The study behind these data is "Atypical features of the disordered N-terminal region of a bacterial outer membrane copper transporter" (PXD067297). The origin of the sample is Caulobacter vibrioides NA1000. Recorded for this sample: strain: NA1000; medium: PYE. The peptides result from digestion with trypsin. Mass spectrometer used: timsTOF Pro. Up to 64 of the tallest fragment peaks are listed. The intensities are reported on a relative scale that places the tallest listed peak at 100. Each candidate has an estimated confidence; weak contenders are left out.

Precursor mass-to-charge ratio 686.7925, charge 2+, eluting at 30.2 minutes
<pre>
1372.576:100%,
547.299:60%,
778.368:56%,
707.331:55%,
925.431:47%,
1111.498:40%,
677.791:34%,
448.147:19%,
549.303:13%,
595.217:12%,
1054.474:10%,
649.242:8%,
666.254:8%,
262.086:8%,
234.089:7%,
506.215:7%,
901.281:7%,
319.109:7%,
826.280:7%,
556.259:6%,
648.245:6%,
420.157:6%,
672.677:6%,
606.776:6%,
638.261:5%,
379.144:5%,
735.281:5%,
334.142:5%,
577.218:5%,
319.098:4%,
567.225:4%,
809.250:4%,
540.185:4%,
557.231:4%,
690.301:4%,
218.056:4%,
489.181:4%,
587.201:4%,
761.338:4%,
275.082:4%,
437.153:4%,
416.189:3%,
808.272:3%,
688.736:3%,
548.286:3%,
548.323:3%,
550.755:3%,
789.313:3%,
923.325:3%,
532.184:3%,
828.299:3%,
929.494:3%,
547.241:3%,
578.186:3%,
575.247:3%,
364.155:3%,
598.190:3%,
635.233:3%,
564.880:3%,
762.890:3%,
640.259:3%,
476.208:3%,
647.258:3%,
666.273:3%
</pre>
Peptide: C[Carbamidomethyl]TGEFAC[Carbamidomethyl]PFQR
Match probability: 99%
Not ruled out: n/a
PTMs: carbamidomethylation on C1 and carbamidomethylation on C7
Formula: C58H85N17O18S2
Mass error: +0.3 ppm
Intensity explained: 79%
Bond coverage: 8 of 10
Source protein: DNA ligase (ligA, B8H5Y7)
Species: Caulobacter vibrioides
Neutral mass: 1371.570 Da
Order not shown by the fragments: F9-R11
Peaks accounted for:
<pre>
1372.576:100% precursor,
547.299:60% y4,
778.368:56% y6,
707.331:55% y5,
925.431:47% y7,
1111.498:40% y9,
677.791:34% precursor-H2O++,
448.147:19% b4,
549.303:13% unknown,
595.217:12% b5,
1054.474:10% y8,
649.242:8% unknown,
666.254:8% b6,
262.086:8% b2,
234.089:7% a2,
506.215:7% unknown,
901.281:7% unknown,
319.109:7% b3,
826.280:7% b7,
556.259:6% y9++,
648.245:6% b6-H2O,
420.157:6% a4,
672.677:6% unknown,
606.776:6% y10++,
638.261:5% a6,
379.144:5% internal FAC[Carbamidomethyl],
735.281:5% unknown,
334.142:5% internal GEF,
577.218:5% b5-H2O,
319.098:4% unknown,
567.225:4% a5,
809.250:4% unknown,
540.185:4% unknown,
557.231:4% unknown,
690.301:4% y5-NH3,
218.056:4% unknown,
489.181:4% unknown,
587.201:4% unknown,
761.338:4% y6-NH3,
275.082:4% unknown,
437.153:4% unknown,
416.189:3% unknown,
808.272:3% b7-H2O,
688.736:3% unknown,
548.286:3% unknown,
548.323:3% unknown,
550.755:3% unknown,
789.313:3% unknown,
923.325:3% b8,
532.184:3% unknown,
828.299:3% unknown,
929.494:3% unknown,
547.241:3% y9-H2O++,
578.186:3% unknown,
575.247:3% unknown,
364.155:3% unknown,
598.190:3% unknown,
635.233:3% unknown,
564.880:3% unknown,
762.890:3% unknown,
640.259:3% unknown,
476.208:3% unknown,
647.258:3% unknown,
666.273:3% unknown
</pre>